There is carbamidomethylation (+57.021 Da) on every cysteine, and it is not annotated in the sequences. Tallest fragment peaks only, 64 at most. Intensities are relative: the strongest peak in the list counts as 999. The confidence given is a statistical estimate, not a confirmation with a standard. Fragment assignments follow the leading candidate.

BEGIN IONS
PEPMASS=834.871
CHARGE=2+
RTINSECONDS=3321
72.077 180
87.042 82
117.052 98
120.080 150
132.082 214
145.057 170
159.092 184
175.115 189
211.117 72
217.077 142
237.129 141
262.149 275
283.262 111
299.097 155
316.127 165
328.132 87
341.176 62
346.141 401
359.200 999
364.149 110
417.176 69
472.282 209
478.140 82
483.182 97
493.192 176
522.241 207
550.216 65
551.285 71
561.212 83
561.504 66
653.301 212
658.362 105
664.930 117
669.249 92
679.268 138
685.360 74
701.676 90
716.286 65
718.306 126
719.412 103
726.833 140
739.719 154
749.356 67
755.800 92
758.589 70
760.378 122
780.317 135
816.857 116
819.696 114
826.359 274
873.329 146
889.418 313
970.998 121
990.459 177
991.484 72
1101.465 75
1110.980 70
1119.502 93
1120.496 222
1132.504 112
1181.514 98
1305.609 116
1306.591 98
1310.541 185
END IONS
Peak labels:
120.08,imm F
159.09,imm W
175.12,y1
262.15,y2
316.13,internal-WE
346.14,b3-H2O
359.20,y3
364.15,b3
417.18,internal-WET
472.28,y4
653.30,y10^2
679.27,b5
718.31,y11-NH3^2
726.83,y11^2
760.38,y6
780.32,b6
826.36,parent-NH3^2
889.42,y7
990.46,y8
1119.50,y9
1305.61,y10
1310.54,b10
Peptide call: ESFWETECQLPSR
Confidence: 99%
Elemental formula: C72H105N19O25S; Calculated mass: 1667.7250 Da; Bonds covered: 10 of 12; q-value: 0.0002; Protein: Epidermis-specific secreted glycoprotein EP1 (L484_018658, W9S9U6); Protein positions: 305-317; Residues whose order the peaks leave open: E1-S2, C8-Q9

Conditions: This sample is of Morus alba origin. Experimental condition: material: suspension culture cells; extract: total protein, phenol extraction, tryptic digest; time: 24 h. The protein sample was treated with trypsin for digestion. Fragmentation was carried out by CID, with 6550 iFunnel Q-TOF LC/MS as the instrument.